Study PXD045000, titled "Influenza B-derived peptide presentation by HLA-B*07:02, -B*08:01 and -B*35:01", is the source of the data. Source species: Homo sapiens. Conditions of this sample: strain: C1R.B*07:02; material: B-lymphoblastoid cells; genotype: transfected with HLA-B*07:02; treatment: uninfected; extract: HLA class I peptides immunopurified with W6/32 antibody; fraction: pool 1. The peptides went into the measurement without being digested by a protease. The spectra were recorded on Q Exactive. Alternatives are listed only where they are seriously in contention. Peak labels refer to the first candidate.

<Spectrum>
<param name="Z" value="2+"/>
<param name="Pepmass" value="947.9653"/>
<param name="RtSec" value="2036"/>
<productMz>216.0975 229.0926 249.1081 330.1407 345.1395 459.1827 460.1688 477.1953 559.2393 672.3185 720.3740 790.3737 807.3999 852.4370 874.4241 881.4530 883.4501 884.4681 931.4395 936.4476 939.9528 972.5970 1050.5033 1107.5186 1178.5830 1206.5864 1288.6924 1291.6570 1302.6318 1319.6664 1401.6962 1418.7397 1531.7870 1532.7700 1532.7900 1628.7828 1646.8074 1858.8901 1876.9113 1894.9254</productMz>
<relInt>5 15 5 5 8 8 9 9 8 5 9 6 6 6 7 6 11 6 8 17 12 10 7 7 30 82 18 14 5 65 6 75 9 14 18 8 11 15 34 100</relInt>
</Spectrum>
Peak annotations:
y2 +TE	249.1081
y4 +NN	477.1953
b6	720.3740
b7 +S	807.3999
b8 +E	936.4476
b10 +GG	1050.5033
b11 +G	1107.5186
b12 +V	1206.5864
b13 +I	1319.6664
b14 +V	1418.7397
b15 +N	1532.7900
b16 +N	1646.8074
b17++ +T	874.4241
y3-H2O	345.1395
y4-H2O	459.1827
y4-NH3	460.1688
y5-NH3	559.2393
y6-NH3	672.3185
b7-NH3	790.3737
b13-NH3	1302.6318
b14-NH3	1401.6962
b16-H2O	1628.7828
a12	1178.5830
precursor	1894.9254
internal NT	216.0975
internal NN	229.0926
internal NNT	330.1407
Possible peptides:
#1 (+42.01)-ALNKNHSEGGGVIVNNTE 0.95
Modifications: acetylation on the N-terminus | Elemental formula: C78H127N25O30 | Error: -1.1 ppm | Matched intensity: 77% | Backbone bonds with an ion: 11 of 17 | Species: Homo sapiens | Stretches of unproven order: A1-H6